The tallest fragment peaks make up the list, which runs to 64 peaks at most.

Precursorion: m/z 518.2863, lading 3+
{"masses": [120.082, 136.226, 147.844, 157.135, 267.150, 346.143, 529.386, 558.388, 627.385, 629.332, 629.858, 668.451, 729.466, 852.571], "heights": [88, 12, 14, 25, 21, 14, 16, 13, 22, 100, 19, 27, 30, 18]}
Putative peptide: FFTGEEIEAILKR
Probability correct: 0.90
Elemental formula: C72H113N17O21; Theoretical neutral mass: 1551.8297 Da; Mass error: +4.7 ppm; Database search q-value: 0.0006
Peaks accounted for: immonium F at 120.082, a2 at 267.150, y4 at 529.386, y11^2 at 629.858, y6 at 729.466

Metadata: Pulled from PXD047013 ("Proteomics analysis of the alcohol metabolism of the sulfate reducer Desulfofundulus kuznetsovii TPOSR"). This one is from Desulfofundulus sp. TPOSR. The sample: strain: TPOSR (DSM 110707); genome: GCF_011393055.1; material: cells; treatment: lactate (20 mM) as electron donor; time: mid-exponential phase. Digest: trypsin. Mass spectrometer Orbitrap Exploris 480, fragmentation HCD.